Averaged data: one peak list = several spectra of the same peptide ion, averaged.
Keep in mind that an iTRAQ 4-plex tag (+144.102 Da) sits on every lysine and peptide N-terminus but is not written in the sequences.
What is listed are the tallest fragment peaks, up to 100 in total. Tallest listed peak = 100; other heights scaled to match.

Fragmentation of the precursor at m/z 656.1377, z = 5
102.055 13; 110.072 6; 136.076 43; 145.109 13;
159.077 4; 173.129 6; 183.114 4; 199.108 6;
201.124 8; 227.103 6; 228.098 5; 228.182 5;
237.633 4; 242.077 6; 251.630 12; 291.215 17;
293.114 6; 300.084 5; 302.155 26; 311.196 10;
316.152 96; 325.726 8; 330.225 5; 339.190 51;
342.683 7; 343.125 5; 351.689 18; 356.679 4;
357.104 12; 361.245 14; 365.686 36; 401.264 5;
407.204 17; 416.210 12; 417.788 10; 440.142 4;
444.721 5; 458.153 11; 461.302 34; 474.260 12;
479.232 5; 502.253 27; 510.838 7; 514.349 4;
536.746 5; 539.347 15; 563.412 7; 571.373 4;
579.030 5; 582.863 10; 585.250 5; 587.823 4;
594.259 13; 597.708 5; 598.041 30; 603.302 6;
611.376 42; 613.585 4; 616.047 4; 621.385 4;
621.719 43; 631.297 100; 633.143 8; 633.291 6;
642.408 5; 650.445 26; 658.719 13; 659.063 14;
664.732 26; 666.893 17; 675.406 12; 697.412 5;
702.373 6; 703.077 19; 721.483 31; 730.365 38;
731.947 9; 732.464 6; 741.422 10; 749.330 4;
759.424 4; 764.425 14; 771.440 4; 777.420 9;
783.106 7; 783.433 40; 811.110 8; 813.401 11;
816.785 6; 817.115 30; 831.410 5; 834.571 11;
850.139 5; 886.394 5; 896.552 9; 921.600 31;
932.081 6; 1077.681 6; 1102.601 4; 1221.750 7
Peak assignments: 631.297 (b4+) | 316.152 (b4++) | 339.190 (b2+) | 621.719 (y15+++) | 136.076 (imm. Y) | 611.376 (y10++) | 730.365 (b5+) | 365.686 (b5++) | 461.302 (y6++) | 721.483 (y4+) | 921.600 (y6+) | 598.041 (y14+++) | 502.253 (b3+) | 664.732 (y16+++) | 650.445 (y3+) | 703.077 (y17+++) | 666.893 (y11-NH3++) | 291.215 (y1+) | 407.204 (b6-H2O++) | 539.347 (y8++) | 361.245 (y4++) | 594.259 (b10-H3PO4++) | 102.055 (imm. E) | 145.109 (whole tag) | 474.260 (a3+) | 251.630 (b3++) | 675.406 (y11++) | 416.210 (b6++) | 834.571 (y5+) | 813.401 (b6-H2O+) | 311.196 (a2+) | 582.863 (y9++) | 741.422 (y18+++) | 417.788 (y5++) | 731.947 (y12++) | 896.552 (y14++) | 201.124 (internal VT) | 325.726 (y3++) | 563.412 (y2+) | 510.838 (y7++) | 1221.750 (y10+) | 1077.681 (y8+) | 932.081 (y15++) | 173.129 (internal VT-CO) | 293.114 (internal YE) | 702.373 (a5+) | 110.072 (imm. H) | 603.302 (a4+) | 479.232 (b8-H3PO4++) | 401.264 (internal AGK) | 536.746 (b9-H3PO4++) | 330.225 (internal GK) | 579.030 (y13+++) | 444.721 (b7++) | 831.410 (b6+) | 514.349 (internal KLQ) | 183.114 (internal VT-H2O) | 571.373 (internal GKLQ) | 159.077 (internal TG) | 356.679 (b5-H2O++)
Best match: GHYEVTGS[Phospho]DDEAGKLQGSGVSLASKK 0.98
Elemental formula: C126[13C]12H227N36[15N]4O49P
Monoisotopic mass: 3275.6522 Da
Share of listed intensity explained: 75%
Order not shown by the fragments: G1-H2

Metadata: In terms of species, the sample is from Mus musculus. Fragmentation was carried out by HCD.